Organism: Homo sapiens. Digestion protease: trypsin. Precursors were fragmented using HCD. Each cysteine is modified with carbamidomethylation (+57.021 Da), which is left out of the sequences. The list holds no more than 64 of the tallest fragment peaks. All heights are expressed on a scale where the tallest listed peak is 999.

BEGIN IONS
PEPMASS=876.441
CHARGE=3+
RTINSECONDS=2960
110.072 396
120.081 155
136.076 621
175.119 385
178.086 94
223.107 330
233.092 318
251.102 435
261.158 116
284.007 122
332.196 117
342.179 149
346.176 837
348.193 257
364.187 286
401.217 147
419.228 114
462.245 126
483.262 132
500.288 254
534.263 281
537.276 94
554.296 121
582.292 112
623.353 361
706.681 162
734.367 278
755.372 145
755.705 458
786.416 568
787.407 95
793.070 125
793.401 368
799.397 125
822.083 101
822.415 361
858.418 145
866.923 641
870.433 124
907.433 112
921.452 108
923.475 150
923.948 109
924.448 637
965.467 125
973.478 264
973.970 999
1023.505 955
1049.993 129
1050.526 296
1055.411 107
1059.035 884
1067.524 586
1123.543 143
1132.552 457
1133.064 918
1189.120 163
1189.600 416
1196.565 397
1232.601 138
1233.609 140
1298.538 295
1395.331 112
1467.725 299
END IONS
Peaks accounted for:
  110.072 immonium H
  120.081 immonium F
  136.076 immonium Y
  175.119 y1
  223.107 a2
  233.092 b2-H2O
  251.102 b2
  261.158 int LF
  332.196 int LFA
  346.176 b3-H2O
  348.193 int SLF
  364.187 b3
  419.228 int SLFA
  462.245 y7++
  534.263 y9++
  554.296 a5
  582.292 b5
  623.353 y5
  734.367 y13++
  755.372 y20+++
  786.416 y6
  793.070 y21+++
  822.083 y22+++
  858.418 y15-NH3++
  866.923 y15++
  870.433 prec-H2O+++
  921.452 b17++
  923.475 y7
  924.448 y16++
  965.467 y17-NH3++
  973.970 y17++
  1023.505 y18++
  1050.526 y19-NH3++
  1059.035 y19++
  1067.524 y9
  1123.543 y20-H2O++
  1132.552 y20++
  1189.120 y21++
  1196.565 y10
  1232.601 y22++
  1467.725 y13
Candidates, best first:
1) YSLFAVVN[Deamidated]HQGTLESGHYTSFIR (strong, 85%)
2) anything else (very weak, 15%)
Matched intensity: 73% | Cleavages seen: 15 of 22 | Neutral mass: 2626.301 Da